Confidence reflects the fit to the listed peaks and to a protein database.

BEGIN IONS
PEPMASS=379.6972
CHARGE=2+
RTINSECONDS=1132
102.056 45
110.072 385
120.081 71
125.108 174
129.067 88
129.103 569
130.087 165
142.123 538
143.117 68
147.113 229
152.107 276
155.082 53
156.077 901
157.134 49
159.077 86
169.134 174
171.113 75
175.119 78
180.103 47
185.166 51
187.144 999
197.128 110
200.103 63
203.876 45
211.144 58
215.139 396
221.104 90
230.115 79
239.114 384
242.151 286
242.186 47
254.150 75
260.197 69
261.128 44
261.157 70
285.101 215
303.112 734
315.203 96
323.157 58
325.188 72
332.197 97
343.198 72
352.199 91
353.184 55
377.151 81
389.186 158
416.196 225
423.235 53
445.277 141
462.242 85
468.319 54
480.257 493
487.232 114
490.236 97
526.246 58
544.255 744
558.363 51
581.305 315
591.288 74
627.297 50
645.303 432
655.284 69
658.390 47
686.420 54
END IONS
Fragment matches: y1 +H = 156.08; y2 +M(+15.99) = 303.11; y3 +I = 416.20; y4 +A = 487.23; y5 +G = 544.26; y6 +T = 645.30; y6(2+) = 323.16; b2 +LT = 215.14; b4 +GA = 343.20; y2-CH4SO = 239.11; y2-H2O = 285.10; y3-CH4SO = 352.20; y4-CH4SO = 423.24; y5-CH4SO = 480.26; y6-CH4SO = 581.31; y6-H2O = 627.30; b2-H2O = 197.13; b3-H2O = 254.15; b4-H2O = 325.19; a2 = 187.14; a4 = 315.20; GA internal = 129.07; TG internal = 159.08; TGA internal = 230.12; GAI internal = 242.15; IM(+15.99) internal = 261.13; GAIM(+15.99) internal = 389.19; imm H = 110.07
Candidates, best first: {"LTGAIM(+15.99)H": "firm"}
Modifications: oxidation on M6 | Mass error: +0.8 ppm | Matched intensity: 66% | Neutral mass: 757.380 Da | Cleavage: one end was not made by the enzyme

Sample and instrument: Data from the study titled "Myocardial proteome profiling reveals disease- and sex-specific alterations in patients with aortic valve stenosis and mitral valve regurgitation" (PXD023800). The sample was prepared from Homo sapiens. Protease for the digest: trypsin. Which fragmentation method? HCD.